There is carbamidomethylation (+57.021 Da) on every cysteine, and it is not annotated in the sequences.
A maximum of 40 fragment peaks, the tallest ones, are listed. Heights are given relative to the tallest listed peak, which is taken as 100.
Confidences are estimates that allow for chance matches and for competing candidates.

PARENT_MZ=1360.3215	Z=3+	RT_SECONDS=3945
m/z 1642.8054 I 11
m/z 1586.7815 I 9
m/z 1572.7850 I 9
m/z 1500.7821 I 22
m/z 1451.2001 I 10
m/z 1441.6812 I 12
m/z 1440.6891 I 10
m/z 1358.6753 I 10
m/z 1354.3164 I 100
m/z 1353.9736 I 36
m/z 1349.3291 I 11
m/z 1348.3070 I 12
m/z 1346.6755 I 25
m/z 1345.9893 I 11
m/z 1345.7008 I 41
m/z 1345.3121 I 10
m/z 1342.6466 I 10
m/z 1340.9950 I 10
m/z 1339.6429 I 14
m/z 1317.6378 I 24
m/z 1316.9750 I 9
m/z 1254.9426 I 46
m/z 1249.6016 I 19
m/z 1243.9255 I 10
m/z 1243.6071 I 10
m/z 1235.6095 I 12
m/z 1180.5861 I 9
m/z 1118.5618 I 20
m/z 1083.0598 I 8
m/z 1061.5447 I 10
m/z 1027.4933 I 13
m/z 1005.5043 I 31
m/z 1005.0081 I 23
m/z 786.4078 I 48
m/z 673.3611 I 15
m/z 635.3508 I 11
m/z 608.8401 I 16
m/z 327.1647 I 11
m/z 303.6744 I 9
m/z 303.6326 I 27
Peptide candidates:
* EWPQTHQASISYTGPTER[Deamidated]PPNEPEETPVQRPSLYR [15%]
* EWPQTHQASISYTGPTERPPN[Deamidated]EPEETPVQRPSLYR [10%]
* EWPQTHQASISYTGPTERPPNEPEETPVQRPSLYR selected as M+1 [5%]
Measured neutral mass: 4077.943 Da
Identified fragments for the leading candidate:
PQT internal: 327.1647
y10++: 608.8401
y5: 635.3508
y11++: 673.3611
y13++: 786.4078
y17++: 1005.0081
y17++ iso1: 1005.5043
y23-NH3++: 1317.6378
y11: 1345.7008
precursor-H2O+++: 1354.3164
y25++: 1451.2001
y28++: 1586.7815

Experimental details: Species in the dataset: Caenorhabditis elegans and Homo sapiens. The enzyme used for digestion was trypsin. Acquired on Q Exactive HF with HCD.